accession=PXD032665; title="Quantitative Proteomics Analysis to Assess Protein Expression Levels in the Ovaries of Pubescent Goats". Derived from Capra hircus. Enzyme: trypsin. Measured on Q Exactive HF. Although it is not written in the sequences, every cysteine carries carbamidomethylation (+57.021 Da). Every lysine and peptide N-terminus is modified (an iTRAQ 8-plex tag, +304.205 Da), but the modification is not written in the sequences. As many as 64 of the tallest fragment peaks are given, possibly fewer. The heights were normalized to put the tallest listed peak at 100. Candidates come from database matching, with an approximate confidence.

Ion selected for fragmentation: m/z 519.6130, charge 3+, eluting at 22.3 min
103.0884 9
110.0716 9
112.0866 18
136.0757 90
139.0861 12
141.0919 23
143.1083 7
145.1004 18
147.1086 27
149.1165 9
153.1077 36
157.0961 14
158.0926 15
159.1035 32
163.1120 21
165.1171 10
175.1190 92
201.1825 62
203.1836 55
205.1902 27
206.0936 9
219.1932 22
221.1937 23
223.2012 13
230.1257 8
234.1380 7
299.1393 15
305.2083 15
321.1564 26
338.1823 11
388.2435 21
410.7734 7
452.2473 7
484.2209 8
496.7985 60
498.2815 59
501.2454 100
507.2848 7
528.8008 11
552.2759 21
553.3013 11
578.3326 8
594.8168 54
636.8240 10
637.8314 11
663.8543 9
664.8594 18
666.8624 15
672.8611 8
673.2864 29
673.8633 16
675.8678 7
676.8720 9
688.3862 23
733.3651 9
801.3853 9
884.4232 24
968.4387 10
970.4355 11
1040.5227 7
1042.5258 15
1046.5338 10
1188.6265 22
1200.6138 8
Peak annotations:
175.1190 → y1 +R
338.1823 → y2 +Y
501.2454 → y3 +Y
206.0936 → y4 3+ +D
553.3013 → y6 2+ +KG
452.2473 → b1 +M[Oxidation]
528.8008 → b4 2+ +KGD
158.0926 → y1-NH3
321.1564 → y2-NH3
484.2209 → y3-NH3
498.2815 → prec-CH4SO 3+
112.0866 → Imm-R-NH3
136.0757 → Imm-Y
Best candidate: M[Oxidation]KGDYYR
Assignment confidence: 99%
Elemental formula: C55[13C]14H109N17[15N]2O19S | Calculated mass: 1555.8278 Da | Mass error: -6.8 ppm | Explained intensity: 33% | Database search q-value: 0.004 | Precursor neutral mass: 1555.817 Da